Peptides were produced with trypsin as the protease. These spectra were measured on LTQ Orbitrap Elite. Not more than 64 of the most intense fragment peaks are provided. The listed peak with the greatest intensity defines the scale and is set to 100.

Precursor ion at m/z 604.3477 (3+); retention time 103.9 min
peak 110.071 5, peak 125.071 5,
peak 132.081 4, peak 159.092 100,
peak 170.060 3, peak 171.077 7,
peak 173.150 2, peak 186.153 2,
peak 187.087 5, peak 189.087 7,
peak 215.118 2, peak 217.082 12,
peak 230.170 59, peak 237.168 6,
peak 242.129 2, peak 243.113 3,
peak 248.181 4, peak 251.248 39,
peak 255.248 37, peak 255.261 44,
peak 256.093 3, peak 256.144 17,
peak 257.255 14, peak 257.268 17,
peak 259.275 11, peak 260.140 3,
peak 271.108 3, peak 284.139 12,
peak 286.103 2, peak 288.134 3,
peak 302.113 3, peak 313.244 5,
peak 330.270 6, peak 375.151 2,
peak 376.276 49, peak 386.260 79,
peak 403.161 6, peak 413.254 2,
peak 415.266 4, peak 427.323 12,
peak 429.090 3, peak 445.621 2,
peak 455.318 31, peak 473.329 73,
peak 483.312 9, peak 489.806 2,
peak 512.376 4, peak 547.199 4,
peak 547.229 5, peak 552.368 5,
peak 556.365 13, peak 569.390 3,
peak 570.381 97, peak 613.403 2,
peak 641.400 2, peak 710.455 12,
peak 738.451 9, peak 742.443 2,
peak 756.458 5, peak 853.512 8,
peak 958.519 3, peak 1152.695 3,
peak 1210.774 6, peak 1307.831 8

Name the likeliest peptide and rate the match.
TDWTPK(tmt)PWPPK(tmt) (prob. 0.99)

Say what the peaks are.
W immonium = 159.092, y3 = 570.381, y2 = 473.329, tag ion = 230.170, y1 = 376.276, y2-H2O = 455.318, PW-CO internal = 256.144, TPK(tmt) internal = 556.365, b2 = 217.082, PW internal = 284.139, y4-H2O = 738.451, y7 = 1307.831, y5 = 853.512, a2 = 189.087, y6 = 1210.774, b3 = 403.161, y2^2+ = 237.168, y4 = 756.458, y3-H2O = 552.368, WT-CO internal = 260.140, b6 = 958.519, WT internal = 288.134, DW internal = 302.113, K(tmt)PW internal = 641.400, WTPK(tmt) internal = 742.443

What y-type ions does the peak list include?
y1, y2, y3, y4, y5, y6 and y7.

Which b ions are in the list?
b2, b3 and b6.

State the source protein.
Mitochondria localized glutamic acid rich protein (A0A3Q2DM01), residues 141 to 151; it is shared, with other genes numbering 1.

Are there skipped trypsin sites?
There are none.